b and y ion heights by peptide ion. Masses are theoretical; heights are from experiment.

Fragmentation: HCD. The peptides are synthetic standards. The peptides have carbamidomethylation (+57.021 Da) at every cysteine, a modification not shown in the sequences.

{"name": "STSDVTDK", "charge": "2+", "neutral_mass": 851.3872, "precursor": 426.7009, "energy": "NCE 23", "peak_list": [[147.113, 2, "y1"], [189.087, 36, "b2"], [262.140, 2, "y2"], [332.661, 2, "y6^2"], [363.187, 6, "y3"], [383.185, 8, "y7^2"], [391.146, 1, "b4"], [462.256, 5, "y4"], [577.283, 9, "y5"], [664.315, 100, "y6"], [765.362, 5, "y7"]]}

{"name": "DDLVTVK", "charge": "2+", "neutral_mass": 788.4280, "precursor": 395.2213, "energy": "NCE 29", "peak_list": [[147.113, 66, "y1"], [231.061, 53, "b2"], [246.181, 45, "y2"], [280.194, 2, "y5^2"], [344.145, 14, "b3"], [347.229, 90, "y3"], [446.297, 100, "y4"], [559.381, 78, "y5"], [674.408, 14, "y6"]]}

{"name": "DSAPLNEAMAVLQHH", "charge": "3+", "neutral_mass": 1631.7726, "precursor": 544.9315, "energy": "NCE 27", "peak_list": [[156.077, 22, "y1"], [203.066, 12, "b2"], [267.643, 3, "y4^2"], [274.103, 3, "b3"], [293.136, 4, "y2"], [317.177, 3, "y5^2"], [352.696, 3, "y6^2"], [421.194, 5, "y3"], [534.278, 13, "y4"], [575.277, 9, "y10^2"], [631.819, 5, "y11^2"], [633.347, 7, "y5"], [680.346, 100, "y12^2"], [704.384, 11, "y6"], [715.864, 25, "y13^2"], [835.424, 7, "y7"], [906.461, 5, "y8"], [1149.547, 3, "y10"]]}

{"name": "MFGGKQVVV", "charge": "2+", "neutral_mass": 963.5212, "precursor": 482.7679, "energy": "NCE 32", "peak_list": [[118.086, 42, "y1"], [217.155, 30, "y2"], [279.116, 39, "b2"], [325.160, 3, "b6^2"], [336.138, 7, "b3"], [374.694, 7, "b7^2"], [393.159, 5, "b4"], [444.282, 5, "y4"], [521.254, 19, "b5"], [629.398, 5, "y6"], [649.313, 53, "b6"], [686.420, 45, "y7"], [748.381, 100, "b7"], [833.488, 21, "y8"], [847.449, 17, "b8"]]}